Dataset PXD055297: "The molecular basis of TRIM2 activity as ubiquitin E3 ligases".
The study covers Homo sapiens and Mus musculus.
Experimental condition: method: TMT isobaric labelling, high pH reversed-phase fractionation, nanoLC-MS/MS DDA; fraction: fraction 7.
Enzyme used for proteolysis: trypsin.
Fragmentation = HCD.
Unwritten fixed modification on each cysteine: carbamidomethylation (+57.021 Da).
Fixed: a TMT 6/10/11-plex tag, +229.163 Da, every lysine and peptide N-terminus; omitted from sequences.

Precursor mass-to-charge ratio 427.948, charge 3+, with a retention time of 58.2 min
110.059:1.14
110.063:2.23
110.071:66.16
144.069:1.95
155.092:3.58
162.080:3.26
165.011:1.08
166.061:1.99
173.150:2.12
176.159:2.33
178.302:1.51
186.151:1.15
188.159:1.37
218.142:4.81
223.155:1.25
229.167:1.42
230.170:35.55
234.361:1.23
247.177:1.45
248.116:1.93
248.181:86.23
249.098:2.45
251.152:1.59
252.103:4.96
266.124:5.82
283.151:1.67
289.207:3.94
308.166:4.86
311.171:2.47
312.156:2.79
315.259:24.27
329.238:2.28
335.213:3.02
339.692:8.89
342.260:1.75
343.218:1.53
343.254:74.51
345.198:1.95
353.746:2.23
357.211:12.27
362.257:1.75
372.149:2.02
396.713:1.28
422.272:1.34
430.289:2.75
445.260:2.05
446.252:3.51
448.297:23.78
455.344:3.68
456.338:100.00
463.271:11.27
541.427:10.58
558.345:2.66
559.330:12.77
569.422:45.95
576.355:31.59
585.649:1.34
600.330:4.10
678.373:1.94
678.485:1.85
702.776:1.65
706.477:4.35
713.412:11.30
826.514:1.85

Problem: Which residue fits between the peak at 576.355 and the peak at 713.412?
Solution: With a residue mass of 137.059, histidine (H) matches the gap of 137.057.

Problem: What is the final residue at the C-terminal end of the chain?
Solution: That is lysine (K).

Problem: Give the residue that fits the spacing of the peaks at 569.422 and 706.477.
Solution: Here the gap is 137.055, a match for histidine (H) with its residue mass of 137.059.

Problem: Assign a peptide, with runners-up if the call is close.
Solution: LLLHEAK (90%)

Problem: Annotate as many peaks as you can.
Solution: 456.338: b2; 343.254: b1; 110.071: imm. H; 569.422: b3; 230.170: tag ion; 576.355: y3; 315.259: a1; 559.330: y3-NH3; 357.211: y4²⁺; 713.412: y4; 541.427: a3; 706.477: b4; 430.289: y2-NH3; 558.345: y3-H2O; 353.746: b4²⁺; 678.485: a4; 251.152: int. LH; 422.272: precursor-NH3³⁺; 223.155: int. LH-CO

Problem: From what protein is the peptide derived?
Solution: Exonuclease domain-containing protein (Isg20, Q3UW00, Mus musculus), residues 115 to 121.

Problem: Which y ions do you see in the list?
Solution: y3 and y4.

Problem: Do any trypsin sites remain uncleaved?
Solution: No.